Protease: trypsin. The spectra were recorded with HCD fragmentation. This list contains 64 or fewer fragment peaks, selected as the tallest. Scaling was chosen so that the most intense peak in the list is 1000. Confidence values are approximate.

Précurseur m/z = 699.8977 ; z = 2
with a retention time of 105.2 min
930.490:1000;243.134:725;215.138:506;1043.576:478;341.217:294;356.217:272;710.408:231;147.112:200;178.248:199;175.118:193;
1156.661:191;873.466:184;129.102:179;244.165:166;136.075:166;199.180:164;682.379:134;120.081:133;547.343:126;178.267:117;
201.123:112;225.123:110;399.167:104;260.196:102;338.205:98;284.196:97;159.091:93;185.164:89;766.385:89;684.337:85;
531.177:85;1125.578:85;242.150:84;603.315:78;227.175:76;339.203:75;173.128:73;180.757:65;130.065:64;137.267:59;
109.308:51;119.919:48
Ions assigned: y1-H2O 129.102; immonium Y 136.075; y1 147.112; int LL-CO 199.180; a2 215.138; b2-H2O 225.123; int LL 227.175; b2 243.134; y2 260.196; int LLG 284.196; b3-H2O 338.205; b3 356.217; y5 547.343; y6 710.408; y7 873.466; y8 930.490; y9 1043.576; y10 1156.661
ID: ELLLGYYTSVLK (prob. 99%)
Mods: none | Elemental formula: C67H107N13O19 | Precursor error: +0.2 ppm | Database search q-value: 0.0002 | Observed mass: 1397.781 Da | Residues the ladder does not order: E1-L2, T8-V10